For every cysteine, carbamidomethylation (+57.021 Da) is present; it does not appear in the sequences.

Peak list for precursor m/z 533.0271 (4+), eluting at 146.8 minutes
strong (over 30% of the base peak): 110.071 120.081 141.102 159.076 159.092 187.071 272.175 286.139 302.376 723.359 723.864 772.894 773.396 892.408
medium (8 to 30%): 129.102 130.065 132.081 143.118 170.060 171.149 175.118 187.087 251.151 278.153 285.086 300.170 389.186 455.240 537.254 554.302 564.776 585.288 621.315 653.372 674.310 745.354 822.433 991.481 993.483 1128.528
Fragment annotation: 110.071 (imm(H)), 120.081 (imm(F)), 129.102 (y1-H2O), 159.076 (DA-CO internal), 159.092 (imm(W)), 187.071 (DA internal), 251.151 (LH internal), 272.175 (a2), 278.153 (y2), 286.139 (DAV internal), 300.170 (b2), 389.186 (y3-NH3), 455.240 (GFLH internal), 537.254 (y4), 564.776 (y9++), 621.315 (y10++), 674.310 (y5), 723.359 (y12++), 723.864 (y12++ iso1), 745.354 (y6), 772.894 (y13++), 773.396 (y13++ iso1), 822.433 (y14++), 892.408 (y7), 991.481 (y8), 1128.528 (y9)
Peptide call: LWDAVVGFLHVFAHMQMK
Estimated probability: 0.99
Lower-ranked matches: none found
Modifications: none; Precursor error: +2.0 ppm; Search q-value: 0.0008; Measured neutral mass: 2128.079 Da; Order not fixed by the main ion series: L1-W2, D3-A4, G7-F8, M15-Q16, M17-K18

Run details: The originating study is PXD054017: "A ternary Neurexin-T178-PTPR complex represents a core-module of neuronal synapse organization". Species in the dataset: Mus musculus and Rattus norvegicus. Sample details: material: brain membrane fraction; treatment: none (input membranes); method: Q Exactive HF-X, HCD top25. The digesting enzyme was trypsin. Note that fragmentation was by HCD.